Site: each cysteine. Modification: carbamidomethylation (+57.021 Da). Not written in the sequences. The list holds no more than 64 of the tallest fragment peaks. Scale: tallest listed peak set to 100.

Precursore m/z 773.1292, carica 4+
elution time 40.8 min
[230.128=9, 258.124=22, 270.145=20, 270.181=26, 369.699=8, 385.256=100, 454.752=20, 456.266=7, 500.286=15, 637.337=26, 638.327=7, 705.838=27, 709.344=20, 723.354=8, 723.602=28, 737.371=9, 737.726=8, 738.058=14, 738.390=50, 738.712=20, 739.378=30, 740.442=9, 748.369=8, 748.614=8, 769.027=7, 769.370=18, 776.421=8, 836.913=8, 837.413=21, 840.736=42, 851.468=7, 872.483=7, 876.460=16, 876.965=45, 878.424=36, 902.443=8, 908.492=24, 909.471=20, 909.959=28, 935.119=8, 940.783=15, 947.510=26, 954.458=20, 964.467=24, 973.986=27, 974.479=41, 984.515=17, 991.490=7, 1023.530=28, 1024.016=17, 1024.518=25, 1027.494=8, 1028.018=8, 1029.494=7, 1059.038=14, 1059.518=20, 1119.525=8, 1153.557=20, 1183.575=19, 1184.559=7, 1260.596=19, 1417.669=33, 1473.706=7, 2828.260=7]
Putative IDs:
* VVAWLSQHNFPHGVVSFCDGLTHDPLR via the M+1 peak	likely, 75%
* VVAWLSQHN[Deamidated]FPHGVVSFCDGLTHDPLR	unlikely, 10%
From protein: Membrane-associated phosphatidylinositol transfer protein 1 (PITPNM1, O00562)
Protein's organism: Homo sapiens
Measured neutral mass: 3088.488 Da (M+1 peak)
Annotated peaks (top candidate):
ion	m/z
y3	385.256
y6	738.390
y22(3+)	840.736
y23(3+)	878.424
y12	1417.669
y9	1023.530
y5	637.337
b3	270.181
b18-H2O(2+)	1024.518
y8	908.492
internal AW	258.124
y15(2+) M+1	837.413
y12(2+)	709.344
y8(2+)	454.752
y22(2+)	1260.596
y10	1183.575
y4	500.286
internal AW-CO	230.128
b13(2+)	737.371
y18(2+)	1027.494
y15(2+)	836.913
y6(2+)	369.699
y19(3+)	723.354
b20(2+)	1119.525
y7	851.468
y20(3+)	769.027
b4	456.266

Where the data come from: In terms of species, the sample is from Homo sapiens. The sample: run type: fraction series; strain: Hep3B; material: cells; health: hepatocellular carcinoma; method: Q Exactive, data-dependent LC-MS/MS; fraction: fraction 19. The experiment used HCD for fragmentation.